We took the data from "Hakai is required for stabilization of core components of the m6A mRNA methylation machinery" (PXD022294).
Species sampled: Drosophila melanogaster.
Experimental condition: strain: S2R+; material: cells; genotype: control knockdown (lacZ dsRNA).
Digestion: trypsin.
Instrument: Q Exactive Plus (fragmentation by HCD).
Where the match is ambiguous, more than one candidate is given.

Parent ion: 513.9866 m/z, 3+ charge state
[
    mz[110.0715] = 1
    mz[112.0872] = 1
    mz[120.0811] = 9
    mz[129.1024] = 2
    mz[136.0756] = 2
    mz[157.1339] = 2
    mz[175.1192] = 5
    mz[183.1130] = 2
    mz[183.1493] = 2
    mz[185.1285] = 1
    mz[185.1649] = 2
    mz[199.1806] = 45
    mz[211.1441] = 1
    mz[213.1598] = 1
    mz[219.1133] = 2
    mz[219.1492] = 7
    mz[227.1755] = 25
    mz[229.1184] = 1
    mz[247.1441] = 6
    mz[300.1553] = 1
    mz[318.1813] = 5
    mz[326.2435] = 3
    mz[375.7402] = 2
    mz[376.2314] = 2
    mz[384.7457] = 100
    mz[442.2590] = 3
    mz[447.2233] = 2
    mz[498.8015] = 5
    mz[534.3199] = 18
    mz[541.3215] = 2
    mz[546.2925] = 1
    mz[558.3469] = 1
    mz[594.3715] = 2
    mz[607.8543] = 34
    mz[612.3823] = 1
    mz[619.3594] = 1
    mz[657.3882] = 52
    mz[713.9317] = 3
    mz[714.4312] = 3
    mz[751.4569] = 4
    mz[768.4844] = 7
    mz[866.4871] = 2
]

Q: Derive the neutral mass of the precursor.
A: That works out to 1538.938 Da: (m/z − 1.00728) × 3.

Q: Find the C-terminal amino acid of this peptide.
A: Arginine, written R.

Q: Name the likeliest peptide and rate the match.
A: LIVFALDPLGLGRR 90%

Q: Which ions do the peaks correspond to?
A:
  112.0872 immonium R-NH3
  120.0811 immonium F
  157.1339 int(AL-CO)
  175.1192 y1
  183.1493 int(PL-CO)
  185.1285 int(AL)
  185.1649 int(IV-CO)
  199.1806 a2
  211.1441 int(PL)
  213.1598 int(IV)
  219.1133 int(FA)
  219.1492 int(VF-CO)
  227.1755 b2
  229.1184 int(LD)
  247.1441 int(VF)
  300.1553 int(ALD)
  318.1813 int(VFA)
  326.2435 b3
  376.2314 y7-NH3 2+
  384.7457 y7 2+
  442.2590 y8 2+
  447.2233 int(FALD)
  498.8015 y9 2+
  534.3199 y10 2+
  541.3215 y5-NH3
  558.3469 y5
  594.3715 int(PLGLGR)
  607.8543 y11 2+
  657.3882 y12 2+
  713.9317 y13 2+
  714.4312 y13 2+ isotope
  751.4569 y7-NH3
  768.4844 y7
  866.4871 y8-NH3

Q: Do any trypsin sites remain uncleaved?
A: 1 found, after R13.

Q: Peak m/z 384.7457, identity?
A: m/z 384.7457 corresponds to y7 2+, i.e. the last 7 residues (PLGLGRR), charge 2+.

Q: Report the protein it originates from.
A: Seipin (Seipin, Q9V3X4), residues 7 to 20.